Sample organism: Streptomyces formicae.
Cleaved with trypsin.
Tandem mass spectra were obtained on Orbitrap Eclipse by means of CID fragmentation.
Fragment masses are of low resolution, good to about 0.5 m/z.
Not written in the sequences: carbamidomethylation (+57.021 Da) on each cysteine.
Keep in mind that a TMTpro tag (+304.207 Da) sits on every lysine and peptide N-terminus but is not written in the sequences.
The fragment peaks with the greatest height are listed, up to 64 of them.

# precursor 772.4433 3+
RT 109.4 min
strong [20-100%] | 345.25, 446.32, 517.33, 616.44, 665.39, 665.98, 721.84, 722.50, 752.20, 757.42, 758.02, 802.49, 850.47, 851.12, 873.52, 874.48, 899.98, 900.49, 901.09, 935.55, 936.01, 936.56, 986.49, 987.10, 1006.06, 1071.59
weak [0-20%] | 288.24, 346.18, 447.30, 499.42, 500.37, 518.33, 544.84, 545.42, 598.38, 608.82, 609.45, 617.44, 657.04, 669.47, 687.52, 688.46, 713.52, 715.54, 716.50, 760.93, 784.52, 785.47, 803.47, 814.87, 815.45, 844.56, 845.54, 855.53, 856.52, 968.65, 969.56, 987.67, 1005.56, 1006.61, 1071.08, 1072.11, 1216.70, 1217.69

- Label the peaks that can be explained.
  y2 at 288.24, y3 at 345.25, y4 at 446.32, y5 at 517.33, y8 at 802.49, y9 at 873.52, b4 at 715.54, b5 at 844.56, b7^2+ at 544.84, b8 at 1216.70, b8^2+ at 608.82, b9^2+ at 665.39, b10^2+ at 721.84, b11^2+ at 757.42, b12^2+ at 815.45, b15^2+ at 936.01, b18^2+ at 1071.08, y7-H2O at 669.47, y8-H2O at 784.52, y9-H2O at 855.53, y10-H2O at 968.65, b17-H2O^2+ at 1005.56, b2-H2O or y5-H2O at 499.42, y6 or b3 at 616.44, y7 or a4 at 687.52, y16^2+ or b13^2+ at 850.47, y17^2+ or b14^2+ at 899.98, y10 or b16^2+ at 986.49, y4 M+1 at 447.30, y5 M+1 at 518.33, b4 M+1 at 716.50, y8 M+1 at 803.47, b5 M+1 at 845.54, y9-H2O M+1 at 856.52, y9 M+1 at 874.48, b8 M+1 at 1217.69

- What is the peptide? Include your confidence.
  VLVVEDEQLLADAVATGLR
Assignment confidence: 99%

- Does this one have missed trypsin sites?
  Missed sites: 0.